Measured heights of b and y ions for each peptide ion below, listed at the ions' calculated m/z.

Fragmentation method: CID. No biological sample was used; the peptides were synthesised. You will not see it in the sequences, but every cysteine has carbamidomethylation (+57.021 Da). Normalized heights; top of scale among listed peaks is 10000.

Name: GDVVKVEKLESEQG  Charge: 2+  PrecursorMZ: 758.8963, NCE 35
	272.124 ... 2245 [b3]
	333.140 ... 204 [y3]
	371.193 ... 2347 [b4]
	395.701 ... 408 [y7(2+)]
	420.173 ... 816 [y4]
	428.250 ... 204 [b8(2+)]
	460.222 ... 204 [y8(2+)]
	484.792 ... 510 [b9(2+)]
	499.287 ... 1938 [b5]
	509.756 ... 306 [y9(2+)]
	549.215 ... 1224 [y5]
	573.804 ... 1327 [y10(2+)]
	592.830 ... 510 [b11(2+)]
	598.356 ... 4387 [b6]
	623.338 ... 10000 [y11(2+)]
	657.351 ... 2449 [b12(2+)]
	662.299 ... 1632 [y6]
	672.872 ... 204 [y12(2+)]
	721.380 ... 6431 [b13(2+)]
	727.398 ... 5508 [b7]
	730.386 ... 2347 [y13(2+)]
	790.394 ... 3469 [y7]
	855.493 ... 1938 [b8]
	919.437 ... 5410 [y8]
	968.578 ... 4082 [b9]
	1018.505 ... 8062 [y9]
	1097.620 ... 6328 [b10]
	1146.600 ... 3774 [y10]
	1184.652 ... 1632 [b11]
	1245.668 ... 306 [y11]
	1313.695 ... 3674 [b12]

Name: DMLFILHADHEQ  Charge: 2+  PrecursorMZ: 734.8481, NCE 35
	247.075 ... 1200 [b2]
	276.119 ... 200 [y2]
	360.159 ... 2400 [b3]
	368.654 ... 200 [y6(2+)]
	413.178 ... 1500 [y3]
	425.196 ... 300 [y7(2+)]
	471.249 ... 300 [b8(2+)]
	481.738 ... 300 [y8(2+)]
	507.227 ... 2600 [b4]
	528.205 ... 1200 [y4]
	528.763 ... 300 [b9(2+)]
	555.272 ... 2800 [y9(2+)]
	597.292 ... 1600 [b10(2+)]
	599.242 ... 3401 [y5]
	611.814 ... 2900 [y10(2+)]
	620.311 ... 2500 [b5]
	661.814 ... 10000 [b11(2+)]
	677.335 ... 1500 [y11(2+)]
	849.385 ... 6602 [y7]
	870.454 ... 1600 [b7]
	941.491 ... 1200 [b8]
	962.469 ... 3799 [y8]
	1056.518 ... 1600 [b9]
	1109.537 ... 2500 [y9]
	1193.577 ... 1600 [b10]
	1222.621 ... 500 [y10]
	1322.620 ... 1000 [b11]

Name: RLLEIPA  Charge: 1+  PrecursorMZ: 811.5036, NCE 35
	270.192 ... 200 [b2]
	300.192 ... 100 [y3]
	383.277 ... 900 [b3]
	512.319 ... 10000 [b4]
	625.403 ... 4299 [b5]
	722.456 ... 600 [b6]

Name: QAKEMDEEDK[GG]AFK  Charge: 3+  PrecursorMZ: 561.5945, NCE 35
	183.113 ... 300 [y3(2+)]
	200.103 ... 200 [b2]
	294.181 ... 6401 [y2]
	304.182 ... 2900 [y4(2+)]
	328.198 ... 200 [b3]
	352.158 ... 500 [b6(2+)]
	361.695 ... 2400 [y5(2+)]
	365.218 ... 5601 [y3]
	416.679 ... 500 [b7(2+)]
	426.217 ... 2200 [y6(2+)]
	457.241 ... 300 [b4]
	490.738 ... 7100 [y7(2+)]
	538.714 ... 1400 [b9(2+)]
	548.251 ... 1600 [y8(2+)]
	588.281 ... 600 [b5]
	607.356 ... 7598 [y4]
	613.772 ... 3201 [y9(2+)]
	659.783 ... 1100 [b10(2+)]
	678.293 ... 1400 [y10(2+)]
	695.301 ... 2400 [b11(2+)]
	703.308 ... 3201 [b6]
	722.383 ... 10000 [y5]
	742.340 ... 3799 [y11(2+)]
	768.835 ... 6001 [b12(2+)]
	777.859 ... 1899 [y12(2+)]
	832.351 ... 800 [b7]
	851.426 ... 5000 [y6]
	961.393 ... 400 [b8]
	980.468 ... 2500 [y7]
	1076.420 ... 500 [b9]
	1095.495 ... 300 [y8]
	1355.578 ... 100 [y10]

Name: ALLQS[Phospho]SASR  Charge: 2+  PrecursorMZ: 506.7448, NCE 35
	175.119 ... 500 [y1]
	185.128 ... 1899 [b2]
	262.151 ... 1600 [y2]
	294.113 ... 300 [y5(2+)]
	298.213 ... 1600 [b3]
	333.188 ... 700 [y3]
	358.142 ... 600 [y6(2+)]
	414.684 ... 10000 [y7(2+)]
	420.220 ... 900 [y4]
	426.271 ... 1100 [b4]
	471.226 ... 1600 [y8(2+)]
	587.219 ... 3101 [y5]
	593.269 ... 200 [b5]
	680.302 ... 700 [b6]
	715.277 ... 1500 [y6]
	751.339 ... 600 [b7]
	828.361 ... 3301 [y7]
	838.371 ... 200 [b8]

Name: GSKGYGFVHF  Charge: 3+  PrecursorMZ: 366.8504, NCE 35
	145.061 ... 300 [b2]
	166.086 ... 5098 [y1]
	201.610 ... 1801 [y3(2+)]
	247.124 ... 400 [b5(2+)]
	273.156 ... 300 [b3]
	275.145 ... 2500 [y4(2+)]
	275.635 ... 2400 [b6(2+)]
	303.145 ... 1200 [y2]
	303.655 ... 2700 [y5(2+)]
	330.177 ... 600 [b4]
	349.169 ... 10000 [b7(2+)]
	385.187 ... 1801 [y6(2+)]
	398.703 ... 300 [b8(2+)]
	402.214 ... 6602 [y3]
	413.698 ... 300 [y7(2+)]
	467.233 ... 2300 [b9(2+)]
	477.745 ... 3999 [y8(2+)]
	493.241 ... 3301 [b5]
	521.261 ... 2700 [y9(2+)]
	549.282 ... 1899 [y4]
	550.262 ... 2800 [b6]
	606.303 ... 1300 [y5]

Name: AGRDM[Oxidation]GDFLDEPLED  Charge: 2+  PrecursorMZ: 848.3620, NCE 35
	263.087 ... 200 [y2]
	376.171 ... 300 [y3]
	400.194 ... 200 [b4]
	473.224 ... 4500 [y4]
	547.229 ... 400 [b5]
	602.267 ... 1000 [y5]
	604.251 ... 100 [b6]
	612.253 ... 300 [b11(2+)]
	660.780 ... 900 [b12(2+)]
	717.294 ... 3101 [y6]
	719.278 ... 1300 [b7]
	781.843 ... 7500 [b14(2+)]
	784.333 ... 200 [y13(2+)]
	830.378 ... 600 [y7]
	866.346 ... 1000 [b8]
	977.446 ... 600 [y8]
	979.430 ... 2600 [b9]
	1094.457 ... 3301 [b10]
	1223.500 ... 10000 [b11]
	1296.530 ... 100 [y11]
	1433.637 ... 600 [b13]

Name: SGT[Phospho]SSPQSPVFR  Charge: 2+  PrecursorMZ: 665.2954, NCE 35
	322.187 ... 900 [y2]
	326.075 ... 600 [b3]
	367.203 ... 600 [y6(2+)]
	413.107 ... 100 [b4]
	415.730 ... 500 [y7(2+)]
	421.256 ... 200 [y3]
	459.246 ... 100 [y8(2+)]
	500.139 ... 900 [b5]
	502.762 ... 200 [y9(2+)]
	518.309 ... 4299 [y4]
	597.192 ... 200 [b6]
	605.341 ... 2000 [y5]
	621.779 ... 100 [y11(2+)]
	725.250 ... 400 [b7]
	733.399 ... 200 [y6]
	812.282 ... 600 [b8]
	830.452 ... 10000 [y7]
	917.484 ... 1600 [y8]
	1004.516 ... 600 [y9]
	1008.403 ... 200 [b10]
	1155.472 ... 200 [b11]

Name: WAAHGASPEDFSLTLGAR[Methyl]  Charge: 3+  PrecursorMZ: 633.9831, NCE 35
	189.135 ... 500 [y1]
	258.124 ... 500 [b2]
	260.172 ... 1100 [y2]
	266.166 ... 100 [y5(2+)]
	317.193 ... 9102 [y3]
	322.708 ... 200 [y6(2+)]
	366.224 ... 200 [y7(2+)]
	430.277 ... 5498 [y4]
	439.758 ... 600 [y8(2+)]
	454.206 ... 600 [b9(2+)]
	466.220 ... 200 [b4]
	497.272 ... 200 [y9(2+)]
	511.720 ... 2400 [b10(2+)]
	523.241 ... 100 [b5]
	531.325 ... 9199 [y5]
	561.793 ... 200 [y10(2+)]
	585.254 ... 2700 [b11(2+)]
	594.278 ... 600 [b6]
	610.320 ... 1300 [y11(2+)]
	628.770 ... 1100 [b12(2+)]
	644.409 ... 3201 [y6]
	653.836 ... 600 [y12(2+)]
	681.310 ... 1400 [b7]
	685.312 ... 7002 [b13(2+)]
	689.354 ... 100 [y13(2+)]
	717.865 ... 700 [y14(2+)]
	731.441 ... 3201 [y7]
	735.836 ... 7202 [b14(2+)]
	778.363 ... 800 [b8]
	786.394 ... 300 [y15(2+)]
	792.378 ... 10000 [b15(2+)]
	820.889 ... 1600 [b16(2+)]
	821.913 ... 2900 [y16(2+)]
	856.407 ... 600 [b17(2+)]
	857.431 ... 900 [y17(2+)]
	878.509 ... 700 [y8]
	907.406 ... 700 [b9]
	993.536 ... 200 [y9]
	1022.433 ... 900 [b10]
	1169.501 ... 400 [b11]
	1256.533 ... 200 [b12]
	1434.722 ... 100 [y14]

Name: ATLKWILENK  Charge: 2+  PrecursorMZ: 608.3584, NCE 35
	261.156 ... 3264 [y2]
	390.198 ... 1021 [y3]
	414.271 ... 816 [b4]
	465.774 ... 1632 [y7(2+)]
	503.282 ... 3062 [y4]
	522.316 ... 3469 [y8(2+)]
	572.840 ... 816 [y9(2+)]
	600.350 ... 1632 [b5]
	616.366 ... 2041 [y5]
	713.434 ... 2449 [b6]
	802.446 ... 10000 [y6]
	826.519 ... 2041 [b7]
	930.541 ... 2449 [y7]
	955.561 ... 4082 [b8]
	1043.625 ... 612 [y8]
	1069.604 ... 612 [b9]

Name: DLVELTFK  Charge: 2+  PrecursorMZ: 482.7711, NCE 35
	229.118 ... 4199 [b2]
	294.181 ... 400 [y2]
	328.187 ... 1801 [b3]
	368.716 ... 700 [y6(2+)]
	395.229 ... 700 [y3]
	425.258 ... 200 [y7(2+)]
	457.229 ... 500 [b4]
	508.313 ... 900 [y4]
	570.313 ... 400 [b5]
	637.356 ... 5801 [y5]
	671.361 ... 300 [b6]
	736.424 ... 10000 [y6]
	818.429 ... 100 [b7]